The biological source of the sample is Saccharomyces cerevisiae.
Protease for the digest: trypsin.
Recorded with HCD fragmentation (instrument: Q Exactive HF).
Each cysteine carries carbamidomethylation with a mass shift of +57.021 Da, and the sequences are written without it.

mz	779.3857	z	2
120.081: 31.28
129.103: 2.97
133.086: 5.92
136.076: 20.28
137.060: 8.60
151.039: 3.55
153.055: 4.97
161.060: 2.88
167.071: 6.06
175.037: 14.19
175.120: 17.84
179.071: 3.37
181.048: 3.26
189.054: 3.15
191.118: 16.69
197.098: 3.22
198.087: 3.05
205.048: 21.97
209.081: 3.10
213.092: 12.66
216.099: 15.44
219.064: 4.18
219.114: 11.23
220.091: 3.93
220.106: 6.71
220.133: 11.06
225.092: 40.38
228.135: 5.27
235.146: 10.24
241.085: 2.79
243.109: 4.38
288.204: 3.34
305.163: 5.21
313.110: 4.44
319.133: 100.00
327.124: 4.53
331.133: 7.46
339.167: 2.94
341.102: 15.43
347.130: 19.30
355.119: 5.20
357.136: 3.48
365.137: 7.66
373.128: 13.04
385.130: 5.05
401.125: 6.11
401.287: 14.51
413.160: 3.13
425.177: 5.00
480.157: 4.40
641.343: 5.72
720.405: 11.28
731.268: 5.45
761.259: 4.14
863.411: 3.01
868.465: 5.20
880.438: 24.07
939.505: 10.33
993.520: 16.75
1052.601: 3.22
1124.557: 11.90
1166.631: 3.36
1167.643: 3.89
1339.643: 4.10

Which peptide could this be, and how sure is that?
  AFSQMICGFDLLR, near certain

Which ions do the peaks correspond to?
120.081: imm(F); 175.120: y1; 191.118: a2; 219.114: b2; 288.204: y2; 401.287: y3; 480.157: internal CGFD; 720.405: y6; 863.411: y7-NH3; 880.438: y7; 993.520: y8; 1124.557: y9; 1339.643: y11

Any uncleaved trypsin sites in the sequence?
None.

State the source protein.
Inositol hexakisphosphate and diphosphoinositol-pentakisphosphate kinase (VIP1, Q06685), residues 466 to 478.